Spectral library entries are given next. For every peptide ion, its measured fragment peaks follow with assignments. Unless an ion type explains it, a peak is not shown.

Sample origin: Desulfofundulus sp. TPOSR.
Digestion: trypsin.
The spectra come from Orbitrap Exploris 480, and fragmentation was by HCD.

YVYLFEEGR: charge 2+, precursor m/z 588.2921
120.081	2	imm(F)
136.076	73	imm(Y)
158.093	1	y1-NH3+
175.120	3	y1+
232.141	7	y2+
235.145	68	a2+
249.160	13	int YL-CO
263.140	33	b2+
277.119	1	int FE
277.156	5	int YL
361.184	7	y3+
424.224	1	int YLF
426.204	10	b3+
457.226	1	y7++
490.227	12	y4+
620.271	1	y5-NH3+
637.296	54	y5+
750.380	35	y6+
895.436	1	y7-H2O+
896.419	2	y7-NH3+
913.445	100	y7+
1012.510	8	y8+
Reliability: 0.99

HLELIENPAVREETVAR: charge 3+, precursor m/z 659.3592
110.072	38	imm(H)
175.120	6	y1+
215.141	1	int LE-CO
223.156	29	a2+
229.130	1	y2-NH3+
243.136	2	int LE
251.151	33	b2+
356.222	1	int LEL
362.184	9	b3-H2O+
380.192	5	b3+
446.275	2	y4+
493.279	4	b4+
555.805	1	y10-NH3++
564.316	5	y10++
606.363	2	b5+
621.335	11	y11++
653.354	7	p-H2O+++
685.858	11	y12++
704.362	1	y6+
742.400	15	y13++
798.941	25	y14++
816.419	1	b14++
843.434	1	y7-NH3+
849.446	3	b7+
854.454	6	y15-H2O++
863.464	100	y15++
901.487	1	b16++
920.006	51	y16++
942.510	2	y8-NH3+
1110.593	3	y10-NH3+
Reliability: 0.99

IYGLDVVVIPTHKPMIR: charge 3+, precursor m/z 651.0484
136.076	54	imm(Y)
175.120	5	y1+
187.108	4	int DV-CO
199.145	7	int VV
215.104	5	int DV
221.093	4	int YG
229.120	7	int LD
249.161	57	a2+
277.156	19	b2+
286.141	18	int GLD
314.172	12	int DVV
334.177	24	b3+
385.208	12	int GLDV
413.243	13	int DVVV
464.263	4	int PTHK
490.280	30	y8++
516.301	16	y4+
546.824	15	y9++
596.357	11	y10++
644.396	7	y5+
645.892	15	y11++
695.432	8	y12++
752.940	16	y13++
781.449	4	y6+
809.483	5	y14++
837.995	33	y15++
919.535	11	y16++
979.555	100	y8+
1092.635	27	y9+
1191.710	25	y10+
1290.781	11	y11+
Reliability: 0.99

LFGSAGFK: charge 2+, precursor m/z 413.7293
120.082	74	imm(F)
129.103	61	y1-H2O+
130.086	23	y1-NH3+
147.114	32	y1+
233.166	48	a2+
351.208	11	y3+
566.296	100	y6+
713.362	65	y7+
Reliability: 0.95